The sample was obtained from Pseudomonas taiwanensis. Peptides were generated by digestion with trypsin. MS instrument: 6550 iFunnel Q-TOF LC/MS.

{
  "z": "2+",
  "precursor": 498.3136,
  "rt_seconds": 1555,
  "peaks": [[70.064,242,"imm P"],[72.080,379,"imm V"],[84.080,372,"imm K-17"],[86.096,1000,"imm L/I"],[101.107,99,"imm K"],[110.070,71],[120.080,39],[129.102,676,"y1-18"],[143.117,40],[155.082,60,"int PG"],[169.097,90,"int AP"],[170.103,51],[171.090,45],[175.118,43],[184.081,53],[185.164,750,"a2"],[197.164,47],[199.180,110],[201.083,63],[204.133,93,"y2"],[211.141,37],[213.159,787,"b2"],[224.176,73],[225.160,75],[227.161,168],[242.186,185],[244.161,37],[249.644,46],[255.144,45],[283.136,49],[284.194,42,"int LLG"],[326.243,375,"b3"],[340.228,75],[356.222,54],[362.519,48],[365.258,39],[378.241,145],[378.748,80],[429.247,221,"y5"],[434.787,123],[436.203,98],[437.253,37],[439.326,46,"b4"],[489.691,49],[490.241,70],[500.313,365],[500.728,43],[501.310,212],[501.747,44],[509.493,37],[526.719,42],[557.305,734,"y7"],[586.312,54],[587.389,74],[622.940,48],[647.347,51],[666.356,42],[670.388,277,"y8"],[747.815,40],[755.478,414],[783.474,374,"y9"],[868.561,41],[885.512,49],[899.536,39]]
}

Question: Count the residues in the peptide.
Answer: It has 11 residues.

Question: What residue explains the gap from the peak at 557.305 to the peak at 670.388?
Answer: Gap of 113.083 observed, consistent with residue mass 113.084 for leucine or isoleucine (L/I).

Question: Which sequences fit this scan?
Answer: VILLGAPGAGK
Conf.: 99%
Other contenders: none close

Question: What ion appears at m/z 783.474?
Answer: The peak at m/z 783.474 comes from y9, that is, the last 9 residues (LLGAPGAGK), charge 1+.

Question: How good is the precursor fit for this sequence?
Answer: A theoretical m/z of 498.3160 puts the error at -4.9 ppm.

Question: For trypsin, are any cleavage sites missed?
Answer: Zero.